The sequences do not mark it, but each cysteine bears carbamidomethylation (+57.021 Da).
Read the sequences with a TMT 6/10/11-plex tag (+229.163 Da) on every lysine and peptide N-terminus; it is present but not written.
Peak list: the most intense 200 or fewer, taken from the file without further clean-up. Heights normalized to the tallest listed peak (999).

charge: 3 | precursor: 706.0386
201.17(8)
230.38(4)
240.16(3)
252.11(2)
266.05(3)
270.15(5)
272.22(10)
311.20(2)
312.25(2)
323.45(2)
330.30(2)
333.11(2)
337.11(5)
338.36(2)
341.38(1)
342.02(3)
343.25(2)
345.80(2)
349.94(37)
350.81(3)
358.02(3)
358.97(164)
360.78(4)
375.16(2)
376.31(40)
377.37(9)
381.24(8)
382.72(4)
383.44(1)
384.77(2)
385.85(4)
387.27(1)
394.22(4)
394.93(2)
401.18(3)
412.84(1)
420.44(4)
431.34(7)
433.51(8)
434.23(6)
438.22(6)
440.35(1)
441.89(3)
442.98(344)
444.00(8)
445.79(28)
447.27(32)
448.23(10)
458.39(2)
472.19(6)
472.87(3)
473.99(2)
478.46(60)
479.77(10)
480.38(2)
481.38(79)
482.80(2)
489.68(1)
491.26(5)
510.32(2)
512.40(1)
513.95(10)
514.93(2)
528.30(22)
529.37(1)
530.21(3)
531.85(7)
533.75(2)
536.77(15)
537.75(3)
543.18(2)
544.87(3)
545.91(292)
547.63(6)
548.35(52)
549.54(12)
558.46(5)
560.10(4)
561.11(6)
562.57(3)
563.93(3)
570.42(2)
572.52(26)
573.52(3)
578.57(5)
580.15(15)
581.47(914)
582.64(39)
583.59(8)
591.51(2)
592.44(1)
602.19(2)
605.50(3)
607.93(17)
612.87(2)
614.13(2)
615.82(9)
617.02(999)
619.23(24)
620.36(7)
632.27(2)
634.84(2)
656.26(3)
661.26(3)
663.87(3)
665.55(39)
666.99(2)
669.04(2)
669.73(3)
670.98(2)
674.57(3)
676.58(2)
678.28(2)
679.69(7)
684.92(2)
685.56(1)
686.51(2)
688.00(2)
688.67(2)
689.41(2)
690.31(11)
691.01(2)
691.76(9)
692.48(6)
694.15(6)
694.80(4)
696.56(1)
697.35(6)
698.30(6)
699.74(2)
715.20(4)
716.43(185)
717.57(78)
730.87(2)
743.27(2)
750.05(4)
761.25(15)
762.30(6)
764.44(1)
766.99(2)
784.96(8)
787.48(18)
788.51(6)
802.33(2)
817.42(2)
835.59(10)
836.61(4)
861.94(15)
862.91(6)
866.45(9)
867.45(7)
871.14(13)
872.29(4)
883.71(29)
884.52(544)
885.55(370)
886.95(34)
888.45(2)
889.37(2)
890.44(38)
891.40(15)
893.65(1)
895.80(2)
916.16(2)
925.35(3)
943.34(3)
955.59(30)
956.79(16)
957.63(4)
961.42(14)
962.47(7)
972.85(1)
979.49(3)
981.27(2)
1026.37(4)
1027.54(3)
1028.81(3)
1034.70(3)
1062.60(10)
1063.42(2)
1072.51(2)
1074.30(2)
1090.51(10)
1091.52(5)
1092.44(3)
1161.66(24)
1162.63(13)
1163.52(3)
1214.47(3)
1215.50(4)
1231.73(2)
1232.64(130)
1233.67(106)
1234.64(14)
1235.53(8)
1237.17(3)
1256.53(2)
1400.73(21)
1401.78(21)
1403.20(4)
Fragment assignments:
376.31 → y(1)
447.27 → y(2)
548.35 → y(3)
716.43 → y(5)
358.97 → y(5)(2+)
884.52 → y(7)
442.98 → y(7)(2+)
955.59 → y(8)
478.46 → y(8)(2+)
890.44 → b(6)
445.79 → b(6)(2+)
481.38 → b(7)(2+)
545.91 → b(8)(2+)
1161.66 → b(9)
581.47 → b(9)(2+)
1232.64 → b(10)
617.02 → b(10)(2+)
665.55 → b(11)(2+)
1400.73 → b(12)
377.37 → y(1) 13C
448.23 → y(2) 13C
549.54 → y(3) 13C
717.57 → y(5) 13C
885.55 → y(7) 13C
891.40 → b(6) 13C
956.79 → y(8) 13C
1162.63 → b(9) 13C
1233.67 → b(10) 13C
1401.78 → b(12) 13C
Putative peptide: MEAEAEAEAAPAPATAK
Probability: 0.99
Modified residues: only the fixed ones | Backbone bonds with an ion: 10 of 16 | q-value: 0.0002 | Protein's organism: Paratrimastix pyriformis | Neutral mass: 2115.094 Da

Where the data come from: The biological source of the sample is Paratrimastix pyriformis. Cleavage enzyme: trypsin. Which instrument and fragmentation? Orbitrap Fusion and CID. MS2 resolution: low (0.5 m/z tolerance).